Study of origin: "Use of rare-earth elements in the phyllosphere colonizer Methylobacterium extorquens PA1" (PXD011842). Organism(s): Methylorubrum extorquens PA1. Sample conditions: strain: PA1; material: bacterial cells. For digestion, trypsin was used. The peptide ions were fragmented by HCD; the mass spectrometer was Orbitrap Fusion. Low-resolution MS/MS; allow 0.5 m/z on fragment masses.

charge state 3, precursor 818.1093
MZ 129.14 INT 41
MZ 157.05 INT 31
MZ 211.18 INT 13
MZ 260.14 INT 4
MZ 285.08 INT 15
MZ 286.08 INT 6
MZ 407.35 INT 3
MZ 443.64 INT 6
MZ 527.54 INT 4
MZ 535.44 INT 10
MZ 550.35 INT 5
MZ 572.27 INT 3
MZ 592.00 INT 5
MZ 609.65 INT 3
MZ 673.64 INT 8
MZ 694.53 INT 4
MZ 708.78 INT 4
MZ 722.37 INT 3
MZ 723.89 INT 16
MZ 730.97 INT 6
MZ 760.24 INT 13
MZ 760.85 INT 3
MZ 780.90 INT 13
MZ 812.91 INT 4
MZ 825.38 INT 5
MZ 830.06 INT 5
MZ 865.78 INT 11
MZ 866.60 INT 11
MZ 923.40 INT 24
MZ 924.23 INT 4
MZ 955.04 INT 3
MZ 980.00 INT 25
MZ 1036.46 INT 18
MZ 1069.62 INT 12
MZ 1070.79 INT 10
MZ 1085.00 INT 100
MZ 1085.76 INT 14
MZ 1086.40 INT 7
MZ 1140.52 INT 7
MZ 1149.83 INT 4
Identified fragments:
* 129.14 = a2 or y1-H2O
* 157.05 = b2
* 260.14 = y2
* 285.08 = b3
* 535.44 = y10++
* 592.00 = y11++
* 673.64 = y12++
* 730.97 = y13++
* 760.24 = y21-H2O+++
* 780.90 = y14++
* 830.06 = y15++
* 865.78 = y16++
* 923.40 = y17++
* 980.00 = y18++
* 1036.46 = y19++
* 1069.62 = y10
* 1070.79 = y10 13C
* 1085.00 = y20++
Ranked matches:
1. GVQPLLDAVVDYLPSPADRGEIK (0.99)
PTMs: none
Calculated mass: 2451.3009 Da
Matched intensity: 72%
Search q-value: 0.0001
From protein: Elongation factor G (fusA, A9W4P8)
Protein positions: 267-289
Organism: Methylorubrum extorquens
Measured neutral mass: 2451.306 Da
Order not fixed by the main ion series: G1-V2, P14-E21, I22-K23